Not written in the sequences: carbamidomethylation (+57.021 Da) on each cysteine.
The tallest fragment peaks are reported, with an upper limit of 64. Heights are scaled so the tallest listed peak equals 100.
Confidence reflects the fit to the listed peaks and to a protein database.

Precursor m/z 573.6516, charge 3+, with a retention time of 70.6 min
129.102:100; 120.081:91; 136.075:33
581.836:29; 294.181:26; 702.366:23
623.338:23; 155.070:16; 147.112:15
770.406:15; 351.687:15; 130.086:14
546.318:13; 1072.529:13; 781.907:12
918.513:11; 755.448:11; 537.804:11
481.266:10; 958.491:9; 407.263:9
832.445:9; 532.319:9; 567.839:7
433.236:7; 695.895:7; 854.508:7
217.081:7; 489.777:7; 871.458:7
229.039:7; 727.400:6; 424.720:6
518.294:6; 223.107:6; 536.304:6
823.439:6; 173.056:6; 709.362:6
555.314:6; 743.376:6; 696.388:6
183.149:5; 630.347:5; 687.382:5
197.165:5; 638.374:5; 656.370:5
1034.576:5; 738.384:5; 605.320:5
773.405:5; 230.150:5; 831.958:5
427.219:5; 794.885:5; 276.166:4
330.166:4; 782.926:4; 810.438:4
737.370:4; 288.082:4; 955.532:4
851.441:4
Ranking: {"KPLM(ox)GVIYVPLTDKE": 0.90}
Theoretical neutral mass: 1717.9324 Da; Error: +0.3 ppm; Bonds covered: 3 of 14; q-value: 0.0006; Protein match: Protein-L-isoaspartate(D-aspartate) O-methyltransferase (PCMT1, P22061); Residues: 206-220; Taxon: Homo sapiens
Fragment matches: 136.075: immonium Y, 351.687: y6++, 656.370: b12-NH3++, 702.366: y6, 755.448: b7, 854.508: b8-CH4SO, 918.513: b8
Looks chimeric with: KLGHASDRIIALDGDTKNSTFSEIFK (5+), giving 147.112: y1, 294.181: y2, 407.263: y3, 536.304: y4, 623.338: y5, 709.362: b7, 770.406: y6, 871.458: y7, 958.491: y8, 1072.529: y9

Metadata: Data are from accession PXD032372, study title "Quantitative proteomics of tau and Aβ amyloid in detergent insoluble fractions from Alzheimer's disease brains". The specimen is from Homo sapiens. Recorded for this sample: material: frontal cortex; clinical group: Alzheimer's disease. Protease: Lys-N. Spectra were acquired by HCD fragmentation; the instrument was Orbitrap Eclipse.